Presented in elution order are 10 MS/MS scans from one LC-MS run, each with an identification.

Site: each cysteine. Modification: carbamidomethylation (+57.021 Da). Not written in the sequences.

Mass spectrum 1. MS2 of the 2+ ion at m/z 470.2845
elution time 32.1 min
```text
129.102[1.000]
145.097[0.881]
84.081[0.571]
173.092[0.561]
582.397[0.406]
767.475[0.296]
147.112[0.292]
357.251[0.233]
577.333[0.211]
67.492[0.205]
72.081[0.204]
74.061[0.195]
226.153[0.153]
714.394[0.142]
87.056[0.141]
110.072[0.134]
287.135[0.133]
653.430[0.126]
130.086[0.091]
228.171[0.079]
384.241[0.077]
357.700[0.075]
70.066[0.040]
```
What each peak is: 147.112 y1 | 357.251 y3 | 582.397 y5 | 653.430 y6 | 767.475 y7 | 384.241 y7++ | 173.092 b2 | 287.135 b3 | 129.102 y1-H2O | 130.086 y1-NH3 | 74.061 a1 | 145.097 a2 | 226.153 int PK | 70.066 Imm-P | 84.081 Imm-K-NH3 | 87.056 Imm-N
Best match: TANAPKPLK [99%]
Formula: C42H74N12O12
Explained intensity: 83%
Backbone bonds with an ion: 5 of 8
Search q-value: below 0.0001

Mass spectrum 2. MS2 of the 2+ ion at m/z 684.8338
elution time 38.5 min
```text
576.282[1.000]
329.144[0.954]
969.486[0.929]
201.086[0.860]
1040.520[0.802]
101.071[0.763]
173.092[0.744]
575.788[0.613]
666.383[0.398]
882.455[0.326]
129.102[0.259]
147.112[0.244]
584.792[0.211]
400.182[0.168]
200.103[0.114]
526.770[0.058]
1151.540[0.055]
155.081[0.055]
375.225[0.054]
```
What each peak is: 147.112 y1 | 375.225 y3 | 666.383 y5 | 882.455 y7 | 969.486 y8 | 1040.520 y9 | 584.792 y10++ | 201.086 b2 | 329.144 b3 | 400.182 b4 | 129.102 y1-H2O | 575.788 y10-H2O++ | 576.282 y10-NH3++ | 173.092 a2 | 200.103 int QA | 101.071 Imm-Q
Best match: AEQASTDYKVEK [99%]
Formula: C58H93N15O23
Explained intensity: 98%
Backbone bonds with an ion: 7 of 11
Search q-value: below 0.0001

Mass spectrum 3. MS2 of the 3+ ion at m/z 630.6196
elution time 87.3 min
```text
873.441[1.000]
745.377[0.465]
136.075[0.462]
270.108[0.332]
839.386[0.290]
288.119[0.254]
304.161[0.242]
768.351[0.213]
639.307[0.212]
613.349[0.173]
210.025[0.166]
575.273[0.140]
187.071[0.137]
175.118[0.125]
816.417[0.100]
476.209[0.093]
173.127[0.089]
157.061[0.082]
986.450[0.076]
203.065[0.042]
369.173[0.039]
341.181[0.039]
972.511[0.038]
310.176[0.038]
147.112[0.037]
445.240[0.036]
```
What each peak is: 147.112 y1 | 310.176 y2 | 639.307 y6 | 768.351 y7 | 839.386 y8 | 986.450 y9 | 203.065 b2 | 476.209 b4-H2O | 136.075 Imm-Y
Best match: SDYKLHCFAESGNAYK [99%]
Formula: C83H120N22O27S
Explained intensity: 30%
Backbone bonds with an ion: 7 of 15
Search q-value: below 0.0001
Likely also present: GETVGAGLVGDER (2+), giving 175.118 y1 | 187.071 b2 | 288.119 b3 | 304.161 y2 | 575.273 y5 | 745.377 y7 | 816.417 y8 | 873.441 y9 | 972.511 y10

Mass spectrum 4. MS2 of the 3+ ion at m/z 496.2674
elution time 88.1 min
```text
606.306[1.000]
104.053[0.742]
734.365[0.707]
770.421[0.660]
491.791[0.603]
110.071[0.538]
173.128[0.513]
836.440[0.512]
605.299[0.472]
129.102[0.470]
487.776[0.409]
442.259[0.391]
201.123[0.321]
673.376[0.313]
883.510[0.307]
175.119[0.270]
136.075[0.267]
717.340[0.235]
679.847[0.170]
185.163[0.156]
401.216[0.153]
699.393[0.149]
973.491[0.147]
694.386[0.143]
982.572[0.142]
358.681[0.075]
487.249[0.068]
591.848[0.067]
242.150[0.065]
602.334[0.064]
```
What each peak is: 175.119 y1 | 602.334 y4 | 673.376 y5 | 836.440 y6 | 973.491 y7 | 487.249 y7++ | 679.847 y11++ | 110.071 Imm-H | 136.075 Imm-Y
Best match: KTGQVHYALWQR [99%]
Formula: C68H103N21O17
Explained intensity: 23%
Backbone bonds with an ion: 6 of 11
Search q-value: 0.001

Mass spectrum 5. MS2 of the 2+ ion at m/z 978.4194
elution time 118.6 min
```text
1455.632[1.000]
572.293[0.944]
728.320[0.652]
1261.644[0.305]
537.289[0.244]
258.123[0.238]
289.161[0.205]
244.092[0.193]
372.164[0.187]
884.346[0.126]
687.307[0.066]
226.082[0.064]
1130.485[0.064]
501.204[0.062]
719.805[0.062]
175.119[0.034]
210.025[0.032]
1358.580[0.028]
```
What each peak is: 175.119 y1 | 289.161 y3 | 572.293 y5 | 1130.485 y10 | 1358.580 y13 | 1455.632 y14 | 728.320 y14++ | 258.123 b2 | 372.164 b3 | 501.204 b4 | 719.805 y14-NH3++ | 226.082 int NE-H2O | 244.092 int NE
Best match: AWNEPGGNSNNQDPWGGR [99%]
Formula: C82H114N28O29
Explained intensity: 83%
Backbone bonds with an ion: 8 of 17
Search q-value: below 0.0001

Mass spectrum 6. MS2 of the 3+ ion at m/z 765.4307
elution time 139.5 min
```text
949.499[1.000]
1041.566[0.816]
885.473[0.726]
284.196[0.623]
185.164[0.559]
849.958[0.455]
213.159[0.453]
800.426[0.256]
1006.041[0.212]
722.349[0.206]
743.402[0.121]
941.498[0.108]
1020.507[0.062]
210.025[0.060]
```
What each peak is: 743.402 y13++ | 800.426 y14++ | 849.958 y15++ | 885.473 y16++ | 949.499 y17++ | 1006.041 y18++ | 1041.566 y19++ | 213.159 b2 | 284.196 b3 | 185.164 a2
Best match: LVALQAVNPSVRDSEIDALRK [90%]
Formula: C99H172N30O32
Explained intensity: 92%
Backbone bonds with an ion: 7 of 20
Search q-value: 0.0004

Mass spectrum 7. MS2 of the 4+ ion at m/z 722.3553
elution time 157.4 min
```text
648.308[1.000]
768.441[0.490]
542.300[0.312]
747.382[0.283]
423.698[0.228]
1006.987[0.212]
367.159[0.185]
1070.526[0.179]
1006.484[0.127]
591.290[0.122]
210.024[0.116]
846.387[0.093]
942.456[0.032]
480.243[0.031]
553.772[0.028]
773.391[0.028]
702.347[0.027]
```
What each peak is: 591.290 y5 | 648.308 y6 | 747.382 y7 | 367.159 b5++ | 846.387 b6 | 423.698 b6++ | 480.243 b7++ | 553.772 b8++ | 1006.484 b16++ | 1070.526 b17++ | 942.456 b7-NH3 | 1006.987 b16++ isotope
Best match: M[Oxidation]RHYEIIFLVHPDQSEQVGGMVER [90%]
Formula: C126H196N36O38S2
Explained intensity: 72%
Backbone bonds with an ion: 8 of 23
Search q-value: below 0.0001

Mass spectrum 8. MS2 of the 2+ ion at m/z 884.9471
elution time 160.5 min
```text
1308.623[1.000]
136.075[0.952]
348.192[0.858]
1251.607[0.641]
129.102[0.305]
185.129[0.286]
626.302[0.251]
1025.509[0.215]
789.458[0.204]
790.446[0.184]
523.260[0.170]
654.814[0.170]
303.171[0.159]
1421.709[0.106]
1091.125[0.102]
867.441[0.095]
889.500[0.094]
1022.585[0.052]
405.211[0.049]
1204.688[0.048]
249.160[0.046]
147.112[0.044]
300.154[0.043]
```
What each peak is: 147.112 y1 | 867.441 y8 | 1025.509 y10 | 1251.607 y12 | 626.302 y12++ | 1308.623 y13 | 654.814 y13++ | 1421.709 y14 | 185.129 b2 | 348.192 b3 | 129.102 y1-H2O | 405.211 int AYLG | 136.075 Imm-Y
Best match: IAYLGPEGTFTQAAAMK [90%]
Formula: C80H125N19O24S
Explained intensity: 82%
Backbone bonds with an ion: 7 of 16
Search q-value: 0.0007

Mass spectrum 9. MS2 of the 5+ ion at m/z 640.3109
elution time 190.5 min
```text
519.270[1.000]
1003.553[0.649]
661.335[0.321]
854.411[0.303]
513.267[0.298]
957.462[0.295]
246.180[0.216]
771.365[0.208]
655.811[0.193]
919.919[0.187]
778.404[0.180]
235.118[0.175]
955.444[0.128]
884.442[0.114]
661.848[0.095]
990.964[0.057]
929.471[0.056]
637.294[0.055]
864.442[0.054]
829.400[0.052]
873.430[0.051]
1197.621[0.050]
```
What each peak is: 864.442 y8 | 1197.621 y11 | 854.411 y16++ | 919.919 y17++ | 955.444 y18++ | 637.294 y18+++ | 990.964 y19++ | 829.400 b7 | 957.462 b8 | 929.471 a8
Best match: SVEERDIQLFAAMSGDHNPVHLDAEFAAK [90%]
Formula: C139H213N39O46S
Explained intensity: 26%
Backbone bonds with an ion: 8 of 28
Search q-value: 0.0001

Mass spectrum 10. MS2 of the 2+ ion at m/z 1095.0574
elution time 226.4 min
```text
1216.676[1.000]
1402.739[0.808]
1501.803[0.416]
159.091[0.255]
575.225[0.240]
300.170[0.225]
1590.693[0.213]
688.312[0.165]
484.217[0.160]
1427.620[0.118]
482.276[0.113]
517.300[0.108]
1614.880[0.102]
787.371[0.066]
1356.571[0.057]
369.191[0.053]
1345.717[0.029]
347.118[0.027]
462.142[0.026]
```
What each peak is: 517.300 y5 | 1216.676 y12 | 1345.717 y13 | 1402.739 y14 | 1501.803 y15 | 1614.880 y16 | 575.225 b4 | 688.312 b5 | 787.371 b6 | 347.118 int WC | 462.142 int DWC | 159.091 Imm-W
Best match: LDWCIVGEPSSTTLLGDVVK [90%]
Formula: C97H157N23O32S
Explained intensity: 78%
Backbone bonds with an ion: 6 of 19
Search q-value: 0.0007

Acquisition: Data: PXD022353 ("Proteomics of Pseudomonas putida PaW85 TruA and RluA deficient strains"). The material is from Pseudomonas putida KT2440. Experimental condition: strain: PaW85 (KT2440 isogenic); material: whole cells; genotype: rluA deletion; medium: M9 glucose + casamino acids; time: mid-log phase. Protein cleavage by trypsin. Acquisition instrument: LTQ Orbitrap XL.